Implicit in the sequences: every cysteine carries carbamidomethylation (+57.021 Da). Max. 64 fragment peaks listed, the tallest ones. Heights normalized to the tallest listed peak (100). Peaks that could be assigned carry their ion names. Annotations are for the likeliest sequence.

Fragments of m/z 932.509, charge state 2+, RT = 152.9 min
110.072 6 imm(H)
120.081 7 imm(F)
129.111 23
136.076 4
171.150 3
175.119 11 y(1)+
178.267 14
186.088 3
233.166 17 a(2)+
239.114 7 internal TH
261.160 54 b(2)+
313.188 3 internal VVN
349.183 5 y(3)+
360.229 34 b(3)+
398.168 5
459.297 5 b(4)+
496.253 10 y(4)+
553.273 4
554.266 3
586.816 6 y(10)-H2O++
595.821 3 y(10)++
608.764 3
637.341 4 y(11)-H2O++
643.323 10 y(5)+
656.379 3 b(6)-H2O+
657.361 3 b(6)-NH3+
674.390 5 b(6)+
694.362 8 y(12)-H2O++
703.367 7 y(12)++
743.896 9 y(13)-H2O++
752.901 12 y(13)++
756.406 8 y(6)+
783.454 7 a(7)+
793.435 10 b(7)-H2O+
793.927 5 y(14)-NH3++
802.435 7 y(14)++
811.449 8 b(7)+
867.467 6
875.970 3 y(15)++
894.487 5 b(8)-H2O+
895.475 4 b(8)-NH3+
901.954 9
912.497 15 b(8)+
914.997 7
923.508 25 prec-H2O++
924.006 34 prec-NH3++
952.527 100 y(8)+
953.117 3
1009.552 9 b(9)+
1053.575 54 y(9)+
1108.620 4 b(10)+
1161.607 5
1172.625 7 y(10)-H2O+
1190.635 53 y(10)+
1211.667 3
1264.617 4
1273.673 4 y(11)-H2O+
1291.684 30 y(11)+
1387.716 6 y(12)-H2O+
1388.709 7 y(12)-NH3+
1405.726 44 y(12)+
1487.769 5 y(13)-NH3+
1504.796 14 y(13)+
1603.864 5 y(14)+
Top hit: LFVVNTHTPVLFFSSR (confidence 0.99)
Modifications: none
Chemical formula: C89H134N22O22
Matched intensity: 88%
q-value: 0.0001

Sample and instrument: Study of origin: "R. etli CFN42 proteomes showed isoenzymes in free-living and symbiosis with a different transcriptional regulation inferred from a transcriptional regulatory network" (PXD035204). Sample from Rhizobium etli CFN 42. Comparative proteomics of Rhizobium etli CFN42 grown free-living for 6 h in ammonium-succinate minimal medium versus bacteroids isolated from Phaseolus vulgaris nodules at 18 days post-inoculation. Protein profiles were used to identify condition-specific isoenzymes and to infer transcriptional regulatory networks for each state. The sample: strain: CFN42; material: free-living cells; setting: free-living culture; time: 6 h growth; medium: minimal medium with ammonium chloride and succinate. Protein digestion was performed with trypsin. Instrument used: LTQ. Fragmentation used: HCD.